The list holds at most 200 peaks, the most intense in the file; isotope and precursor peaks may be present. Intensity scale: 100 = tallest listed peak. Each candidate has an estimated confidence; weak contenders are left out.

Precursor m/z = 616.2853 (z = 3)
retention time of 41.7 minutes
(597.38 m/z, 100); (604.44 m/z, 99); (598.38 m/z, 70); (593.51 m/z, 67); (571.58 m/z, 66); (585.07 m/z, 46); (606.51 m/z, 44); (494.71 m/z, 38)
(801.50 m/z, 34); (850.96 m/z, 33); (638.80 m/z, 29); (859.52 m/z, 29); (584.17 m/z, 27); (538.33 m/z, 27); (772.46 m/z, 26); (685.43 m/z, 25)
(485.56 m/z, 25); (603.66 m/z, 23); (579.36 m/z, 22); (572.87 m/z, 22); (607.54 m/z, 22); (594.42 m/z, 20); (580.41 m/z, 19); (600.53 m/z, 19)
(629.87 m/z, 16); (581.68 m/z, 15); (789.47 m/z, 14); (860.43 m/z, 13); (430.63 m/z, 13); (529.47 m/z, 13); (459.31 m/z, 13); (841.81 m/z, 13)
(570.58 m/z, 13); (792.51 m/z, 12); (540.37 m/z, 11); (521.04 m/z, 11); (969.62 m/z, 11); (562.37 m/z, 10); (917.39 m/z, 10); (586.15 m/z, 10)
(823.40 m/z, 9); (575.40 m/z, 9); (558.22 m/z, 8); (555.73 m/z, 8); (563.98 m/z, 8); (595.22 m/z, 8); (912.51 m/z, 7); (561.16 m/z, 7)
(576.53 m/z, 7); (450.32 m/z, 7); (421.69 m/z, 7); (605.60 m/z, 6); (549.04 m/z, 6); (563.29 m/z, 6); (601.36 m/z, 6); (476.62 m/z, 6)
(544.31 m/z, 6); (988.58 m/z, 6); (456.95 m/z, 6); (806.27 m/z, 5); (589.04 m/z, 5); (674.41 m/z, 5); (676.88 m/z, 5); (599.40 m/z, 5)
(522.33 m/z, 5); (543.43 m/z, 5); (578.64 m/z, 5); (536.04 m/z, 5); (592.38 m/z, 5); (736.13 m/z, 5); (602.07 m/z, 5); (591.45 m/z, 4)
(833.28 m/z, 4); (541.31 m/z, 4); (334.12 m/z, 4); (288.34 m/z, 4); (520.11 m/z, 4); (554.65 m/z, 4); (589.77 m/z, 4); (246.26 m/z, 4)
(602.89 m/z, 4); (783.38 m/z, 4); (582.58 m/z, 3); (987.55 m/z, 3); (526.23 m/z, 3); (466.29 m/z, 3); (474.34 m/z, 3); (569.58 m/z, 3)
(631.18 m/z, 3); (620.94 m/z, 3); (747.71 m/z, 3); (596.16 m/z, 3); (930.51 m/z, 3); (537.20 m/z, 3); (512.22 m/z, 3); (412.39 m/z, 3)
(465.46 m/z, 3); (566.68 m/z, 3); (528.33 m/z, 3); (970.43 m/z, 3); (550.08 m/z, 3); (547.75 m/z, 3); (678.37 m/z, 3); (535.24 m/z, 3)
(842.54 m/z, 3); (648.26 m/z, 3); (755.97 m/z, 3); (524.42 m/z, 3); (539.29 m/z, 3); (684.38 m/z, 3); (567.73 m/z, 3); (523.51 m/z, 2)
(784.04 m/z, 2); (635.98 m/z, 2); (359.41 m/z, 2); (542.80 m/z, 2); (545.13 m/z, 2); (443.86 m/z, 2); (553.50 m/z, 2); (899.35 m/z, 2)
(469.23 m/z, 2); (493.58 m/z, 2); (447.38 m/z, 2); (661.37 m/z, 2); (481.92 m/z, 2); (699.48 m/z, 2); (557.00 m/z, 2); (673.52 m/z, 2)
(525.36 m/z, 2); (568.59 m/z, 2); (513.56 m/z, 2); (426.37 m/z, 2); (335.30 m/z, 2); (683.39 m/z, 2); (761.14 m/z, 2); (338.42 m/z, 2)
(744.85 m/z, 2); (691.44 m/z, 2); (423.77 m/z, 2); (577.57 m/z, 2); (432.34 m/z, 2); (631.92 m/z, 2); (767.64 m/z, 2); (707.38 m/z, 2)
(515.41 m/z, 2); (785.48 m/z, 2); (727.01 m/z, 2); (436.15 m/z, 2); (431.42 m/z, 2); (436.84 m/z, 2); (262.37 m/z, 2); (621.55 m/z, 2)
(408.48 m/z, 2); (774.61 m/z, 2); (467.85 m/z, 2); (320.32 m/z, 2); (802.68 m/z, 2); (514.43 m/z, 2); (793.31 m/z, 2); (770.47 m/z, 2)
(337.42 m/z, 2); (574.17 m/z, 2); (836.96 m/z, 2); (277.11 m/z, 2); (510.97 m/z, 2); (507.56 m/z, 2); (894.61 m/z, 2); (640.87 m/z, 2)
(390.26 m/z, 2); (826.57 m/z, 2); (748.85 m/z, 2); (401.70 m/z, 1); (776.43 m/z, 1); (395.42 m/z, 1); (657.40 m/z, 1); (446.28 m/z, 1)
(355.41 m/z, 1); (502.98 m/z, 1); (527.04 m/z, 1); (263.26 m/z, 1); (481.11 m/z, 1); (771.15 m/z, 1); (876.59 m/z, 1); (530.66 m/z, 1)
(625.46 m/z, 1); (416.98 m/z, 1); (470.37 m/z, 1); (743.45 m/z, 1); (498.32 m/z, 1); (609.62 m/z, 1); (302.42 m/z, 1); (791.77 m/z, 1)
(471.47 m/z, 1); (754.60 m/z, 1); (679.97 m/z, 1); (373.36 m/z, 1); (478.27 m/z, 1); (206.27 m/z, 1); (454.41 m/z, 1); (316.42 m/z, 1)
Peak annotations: y2 246.26, b9(2+) 459.31, b10(2+) or y10(2+) 494.71, b11-H2O(2+) 529.47, b11(2+) 538.33, y5 571.58, b12-H2O(2+) 572.87, b13-H2O(2+) 629.87, b13(2+) 638.80, b6 674.41, y6 685.43, y7 772.46, b7 789.47, b16-H2O(2+) 792.51, b16(2+) 801.50, b17(2+) 850.96, y8 859.52, b9 917.39, y9 930.51, y10 987.55
Possible sequences:
1) SRDDEADAGASSNPDIVK, 0.99
PTMs: none; Theoretical neutral mass: 1845.8341 Da; Cleavages seen: 10 of 17; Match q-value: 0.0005; Order taken from the database: S1-A6, P14-I16

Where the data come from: The sample is from Saccharomyces cerevisiae. Experimental condition: run type: fraction series; material: mother cells; time: one synchronized cell cycle from virgin G1 cells; fraction: 2. The sample was digested using trypsin. The instrument in this experiment was LTQ Orbitrap. Fragment tolerance: 0.5 m/z.